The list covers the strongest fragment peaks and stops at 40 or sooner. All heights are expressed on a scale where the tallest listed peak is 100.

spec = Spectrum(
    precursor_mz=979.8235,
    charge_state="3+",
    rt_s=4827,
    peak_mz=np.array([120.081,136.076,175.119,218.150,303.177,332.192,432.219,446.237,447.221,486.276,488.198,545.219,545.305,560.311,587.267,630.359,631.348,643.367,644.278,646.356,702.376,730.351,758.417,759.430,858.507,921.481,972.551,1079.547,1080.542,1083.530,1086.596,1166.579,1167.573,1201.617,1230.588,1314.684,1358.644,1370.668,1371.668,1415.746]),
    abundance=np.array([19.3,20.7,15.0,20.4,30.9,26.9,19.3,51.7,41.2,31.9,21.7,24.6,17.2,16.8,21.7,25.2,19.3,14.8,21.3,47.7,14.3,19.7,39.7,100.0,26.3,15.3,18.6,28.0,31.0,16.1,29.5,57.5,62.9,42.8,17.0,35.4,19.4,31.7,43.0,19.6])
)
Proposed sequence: ISSASFHPQQFQYTLDNNVLTLEQR at M+1 (fairly high)
PTMs: none
Formula: C130H198N36O42
Calculated mass: 2935.4464 Da
Intensity explained: 44%
Species: Homo sapiens
Precursor neutral mass: 2936.449 Da (M+1 peak)
Explained peaks: 175.119 y1 +R, 303.177 y2 +Q, 432.219 y3 +E, 545.305 y4 +L, 646.356 y5 +T, 759.430 y6 +L, 858.507 y7 +V, 972.551 y8 +N, 1086.596 y9 +N, 1201.617 y10 +D, 1314.684 y11 +L, 1415.746 y12 +T, 730.351 b7, 1083.530 b10 +PQQ, 1230.588 b11 +F, 1358.644 b12 +Q, 120.081 immonium F, 136.076 immonium Y

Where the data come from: Organism of origin: Homo sapiens. Sample conditions: material: liver tissue; method: LC-MS/MS, Q Exactive HF. Tandem mass spectra were obtained by HCD.